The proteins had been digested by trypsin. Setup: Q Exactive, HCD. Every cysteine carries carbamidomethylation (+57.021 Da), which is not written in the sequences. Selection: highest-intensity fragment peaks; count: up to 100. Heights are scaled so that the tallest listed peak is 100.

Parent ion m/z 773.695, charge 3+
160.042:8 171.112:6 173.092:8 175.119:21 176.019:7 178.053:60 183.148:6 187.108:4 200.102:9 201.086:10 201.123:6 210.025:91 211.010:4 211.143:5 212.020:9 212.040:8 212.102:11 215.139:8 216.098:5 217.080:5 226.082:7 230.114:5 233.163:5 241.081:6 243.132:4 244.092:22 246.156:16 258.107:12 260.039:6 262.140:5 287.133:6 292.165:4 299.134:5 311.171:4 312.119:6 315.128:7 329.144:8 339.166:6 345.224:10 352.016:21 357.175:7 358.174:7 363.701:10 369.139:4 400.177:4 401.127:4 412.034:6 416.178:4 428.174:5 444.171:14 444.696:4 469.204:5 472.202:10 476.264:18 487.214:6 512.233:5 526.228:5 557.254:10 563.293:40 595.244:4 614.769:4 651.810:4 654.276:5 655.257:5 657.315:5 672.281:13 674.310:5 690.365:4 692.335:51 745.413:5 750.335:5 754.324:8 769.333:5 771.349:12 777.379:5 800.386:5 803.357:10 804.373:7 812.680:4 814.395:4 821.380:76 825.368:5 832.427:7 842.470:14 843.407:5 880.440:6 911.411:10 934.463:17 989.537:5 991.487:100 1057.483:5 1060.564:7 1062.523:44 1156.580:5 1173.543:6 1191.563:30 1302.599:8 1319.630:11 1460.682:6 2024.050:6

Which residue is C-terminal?
R, arginine.

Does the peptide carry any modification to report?
No, there is none to report.

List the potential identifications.
AENELDVASAQEAGLEESMVAR (prob. 0.99)

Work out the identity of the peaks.
991.487 (y9) | 821.380 (y7) | 692.335 (y6) | 1062.523 (y10) | 563.293 (y5) | 1191.563 (y11) | 244.092 (internal EN) | 175.119 (y1) | 476.264 (y4) | 934.463 (y8) | 246.156 (y2) | 444.171 (b4) | 672.281 (b6) | 258.107 (internal QE) | 771.349 (b7) | 212.102 (internal ASA-H2O) | 1319.630 (y12) | 201.086 (b2) | 557.254 (b5) | 472.202 (internal NELD) | 911.411 (b9-H2O) | 345.224 (y3) | 200.102 (internal AQ) | 1302.599 (y12-NH3) | 329.144 (internal AQE) | 754.324 (b7-NH3) | 173.092 (a2) | 215.139 (internal EL-CO) | 315.128 (b3) | 226.082 (internal EN-H2O) | 358.174 (internal ASAQ) | 357.175 (internal NEL) | 339.166 (internal NEL-H2O) | 287.133 (a3) | 171.112 (internal VA) | 1173.543 (y11-H2O) | 216.098 (internal EN-CO) | 217.080 (internal ES) | 655.257 (b6-NH3) | 825.368 (b8-NH3) | 230.114 (internal ASA) | 654.276 (b6-H2O) | 416.178 (a4) | 243.132 (internal EL)

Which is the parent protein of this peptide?
Delta-1-pyrroline-5-carboxylate synthase A (P5CSA, P54887), residues 337 to 358 (other genes whose proteins hold it: 3).